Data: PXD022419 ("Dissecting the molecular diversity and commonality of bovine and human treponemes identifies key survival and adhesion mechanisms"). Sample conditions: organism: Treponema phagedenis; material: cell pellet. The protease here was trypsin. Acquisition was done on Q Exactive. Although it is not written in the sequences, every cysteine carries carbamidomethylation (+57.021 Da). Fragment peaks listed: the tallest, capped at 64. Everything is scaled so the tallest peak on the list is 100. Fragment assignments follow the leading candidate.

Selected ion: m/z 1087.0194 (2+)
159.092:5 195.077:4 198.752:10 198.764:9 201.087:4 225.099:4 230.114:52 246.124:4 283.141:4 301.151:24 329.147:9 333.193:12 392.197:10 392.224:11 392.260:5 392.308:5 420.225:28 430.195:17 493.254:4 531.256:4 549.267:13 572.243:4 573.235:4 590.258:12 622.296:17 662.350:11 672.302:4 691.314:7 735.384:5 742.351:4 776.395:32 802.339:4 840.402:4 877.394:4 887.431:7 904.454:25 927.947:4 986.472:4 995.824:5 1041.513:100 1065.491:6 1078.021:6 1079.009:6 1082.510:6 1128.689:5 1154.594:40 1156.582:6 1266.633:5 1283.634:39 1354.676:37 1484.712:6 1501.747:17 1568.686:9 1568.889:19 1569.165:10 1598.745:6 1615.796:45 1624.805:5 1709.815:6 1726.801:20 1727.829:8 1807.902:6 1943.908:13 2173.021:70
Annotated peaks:
- y_2 +WK, 333.193
- y_3 +S, 420.225
- y_4 +E, 549.267
- y_5 +L, 662.350
- y_6 +N, 776.395
- y_7 +Q, 904.454
- y_8 +H, 1041.513
- y_9 +I, 1154.594
- y_10 +E, 1283.634
- y_11 +A, 1354.676
- y_12 +F, 1501.747
- y_13 +N, 1615.796
- y_16 +AEQ, 1943.908
- b_2 +TQ, 230.114
- b_3 +A, 301.151
- b_4 +E, 430.195
- b_6 +QN, 672.302
- y_4-18, 531.256
- y_7-17, 887.431
- y_12-17, 1484.712
- y_13-17, 1598.745
- y_15-18^2, 927.947
- b_3-18, 283.141
- b_7-17, 802.339
- parent-18^2, 1078.021
- parent, 2173.021
- int. AE, 201.087
- int. QAE, 329.147
- int. IHQN, 493.254
- imm W, 159.092
Shortlist:
* TQAEQNFAEIHQNLESWK (99%)
PTMs: none | Theoretical neutral mass: 2172.0236 Da | Precursor error: +0.3 ppm | Share of listed intensity explained: 72% | Backbone bonds with an ion: 15 of 17 | Protein match: Uncharacterized protein (FUT82_04485, A0A0B7GW31) | Position in protein: 637-654